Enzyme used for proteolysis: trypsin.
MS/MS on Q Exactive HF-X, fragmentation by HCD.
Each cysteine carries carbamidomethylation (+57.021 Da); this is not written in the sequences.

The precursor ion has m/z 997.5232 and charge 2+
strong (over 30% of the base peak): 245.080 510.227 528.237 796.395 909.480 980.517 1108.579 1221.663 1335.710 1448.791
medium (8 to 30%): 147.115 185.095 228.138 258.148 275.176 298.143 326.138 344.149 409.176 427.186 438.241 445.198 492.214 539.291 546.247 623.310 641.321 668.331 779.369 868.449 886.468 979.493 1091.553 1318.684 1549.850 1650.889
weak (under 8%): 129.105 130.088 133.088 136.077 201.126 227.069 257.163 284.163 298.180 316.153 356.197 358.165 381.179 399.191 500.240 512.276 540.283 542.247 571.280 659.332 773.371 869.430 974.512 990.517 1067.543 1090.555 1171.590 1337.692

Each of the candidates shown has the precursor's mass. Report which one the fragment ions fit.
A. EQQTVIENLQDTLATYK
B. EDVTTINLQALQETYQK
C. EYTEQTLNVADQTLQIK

B - EDVTTINLQALQETYQK. Matched b and y ion counts: 1 for A, 21 for B and 1 for C.

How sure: 0.99
Matched peaks:
129.105  y1-H2O
130.088  y1-NH3
136.077  immonium Y
147.115  y1
201.126  int(VT)
227.069  b2-H2O
228.138  int(IN)
245.080  b2
257.163  y2-H2O
258.148  y2-NH3
275.176  y2
316.153  a3
326.138  b3-H2O
344.149  b3
356.197  int(NLQ)
427.186  b4-H2O
438.241  y3
445.198  b4
528.237  b5-H2O
539.291  y4
546.247  b5
641.321  b6-H2O
659.332  b6
668.331  y5
773.371  b7
779.369  y6-NH3
796.395  y6
868.449  b8-H2O
869.430  b8-NH3
886.468  b8
909.480  y7
980.517  y8
1067.543  b10-H2O
1090.555  y9-H2O
1091.553  y9-NH3
1108.579  y9
1221.663  y10
1318.684  y11-NH3
1335.710  y11
1448.791  y12
1549.850  y13
1650.889  y14